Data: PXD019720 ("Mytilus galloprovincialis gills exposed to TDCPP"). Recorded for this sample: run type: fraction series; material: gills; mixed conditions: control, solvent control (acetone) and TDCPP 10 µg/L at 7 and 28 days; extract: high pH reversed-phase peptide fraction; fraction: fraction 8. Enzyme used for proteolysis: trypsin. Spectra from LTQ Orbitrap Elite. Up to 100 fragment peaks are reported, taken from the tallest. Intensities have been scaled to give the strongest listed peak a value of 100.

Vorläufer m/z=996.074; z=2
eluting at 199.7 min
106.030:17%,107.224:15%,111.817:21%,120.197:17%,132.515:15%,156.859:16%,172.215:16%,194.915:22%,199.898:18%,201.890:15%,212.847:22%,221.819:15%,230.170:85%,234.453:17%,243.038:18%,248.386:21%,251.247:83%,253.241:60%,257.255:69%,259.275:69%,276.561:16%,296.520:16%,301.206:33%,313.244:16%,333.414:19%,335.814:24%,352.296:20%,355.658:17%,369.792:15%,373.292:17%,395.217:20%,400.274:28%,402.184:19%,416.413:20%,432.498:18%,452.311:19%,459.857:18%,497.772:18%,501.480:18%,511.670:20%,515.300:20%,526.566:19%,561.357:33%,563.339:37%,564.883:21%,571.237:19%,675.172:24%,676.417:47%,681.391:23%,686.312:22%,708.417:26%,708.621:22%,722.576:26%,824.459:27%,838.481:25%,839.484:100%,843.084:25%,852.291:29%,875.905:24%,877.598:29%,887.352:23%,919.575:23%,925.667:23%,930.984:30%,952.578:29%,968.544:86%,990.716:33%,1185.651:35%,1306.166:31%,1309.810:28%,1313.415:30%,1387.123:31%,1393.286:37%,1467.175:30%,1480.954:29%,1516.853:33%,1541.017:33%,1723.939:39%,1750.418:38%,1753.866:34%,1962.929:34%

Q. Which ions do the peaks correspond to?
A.
m/z 230.17: intact tag
m/z 301.21: b1+
m/z 400.27: b2+
m/z 561.36: y3+
m/z 563.34: b3+
m/z 676.42: b4+
m/z 708.42: y4+
m/z 839.48: b5+
m/z 952.58: b6+
m/z 968.54: y6+

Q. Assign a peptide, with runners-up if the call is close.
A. [TMT6plex]-AVYIYLAPYFANK[TMT6plex]
Assignment confidence: almost certain

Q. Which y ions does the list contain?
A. y3, y4 and y6.

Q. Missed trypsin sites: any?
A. No.

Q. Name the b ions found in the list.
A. b1, b2, b3, b4, b5 and b6.

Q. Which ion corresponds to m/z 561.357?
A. m/z 561.357 corresponds to y3+, i.e. the last 3 residues (ANK), charge 1+.